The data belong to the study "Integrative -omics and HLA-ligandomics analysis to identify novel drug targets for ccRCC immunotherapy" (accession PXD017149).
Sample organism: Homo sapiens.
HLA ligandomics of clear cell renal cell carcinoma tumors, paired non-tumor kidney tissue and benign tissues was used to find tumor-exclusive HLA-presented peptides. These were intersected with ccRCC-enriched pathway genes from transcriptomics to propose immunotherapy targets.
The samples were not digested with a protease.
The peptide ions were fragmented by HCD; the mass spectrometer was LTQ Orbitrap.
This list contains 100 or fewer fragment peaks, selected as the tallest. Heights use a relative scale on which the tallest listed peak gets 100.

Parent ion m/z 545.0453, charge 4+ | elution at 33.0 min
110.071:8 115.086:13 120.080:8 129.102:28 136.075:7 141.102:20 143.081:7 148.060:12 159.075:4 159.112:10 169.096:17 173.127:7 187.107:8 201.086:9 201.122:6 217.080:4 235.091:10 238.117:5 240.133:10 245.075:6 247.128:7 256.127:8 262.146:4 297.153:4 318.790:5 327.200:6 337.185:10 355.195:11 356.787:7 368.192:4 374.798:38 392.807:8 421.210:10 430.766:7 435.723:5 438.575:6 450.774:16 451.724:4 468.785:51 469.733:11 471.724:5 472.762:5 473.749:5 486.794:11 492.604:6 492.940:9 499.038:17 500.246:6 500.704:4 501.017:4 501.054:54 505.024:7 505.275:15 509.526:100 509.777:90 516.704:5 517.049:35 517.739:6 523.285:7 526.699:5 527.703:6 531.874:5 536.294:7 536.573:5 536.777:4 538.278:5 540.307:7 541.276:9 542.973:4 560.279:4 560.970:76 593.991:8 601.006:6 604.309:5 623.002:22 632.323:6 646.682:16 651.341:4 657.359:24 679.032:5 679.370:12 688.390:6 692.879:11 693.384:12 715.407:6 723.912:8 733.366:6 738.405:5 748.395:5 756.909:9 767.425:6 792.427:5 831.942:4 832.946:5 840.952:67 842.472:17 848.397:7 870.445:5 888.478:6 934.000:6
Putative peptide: AAPASVPAQAPKRTQAPTKASE 99%
Calculated mass: 2176.1600 Da; Precursor error: -3.6 ppm; Share of listed intensity explained: 47%; Backbone bonds with an ion: 12 of 21; Organism: Homo sapiens; Precursor neutral mass: 2176.152 Da; Order not shown by the fragments: P11-A16, P17-A20
Ion assignments:
ion	m/z
y1	148.060
y2	235.091
y6	632.323
y12^2+	657.359
y12^3+	438.575
y13^2+	692.879
y14^2+	756.909
y15^2+	792.427
y16^2+	840.952
y16^3+	560.970
y17^3+	593.991
y18^2+	934.000
y18^3+	623.002
y19^3+	646.682
y20^3+	679.032
y20^4+	509.526
b2	143.081
b3	240.133
y2-H2O	217.080
y14-NH3^2+	748.395
y16-H2O^2+	831.942
b12-H2O^2+	536.294
a2	115.086
int(PAS-H2O)	238.117
int(PAS)	256.127
int(PAQ)	297.153
int(PTK)	327.200
int(PASV)	355.195
int(PAQA)	368.192
int(PASVPA)	523.285
y20^4+ 13C	509.777
y20^3+ 13C	679.370
y13^2+ 13C	693.384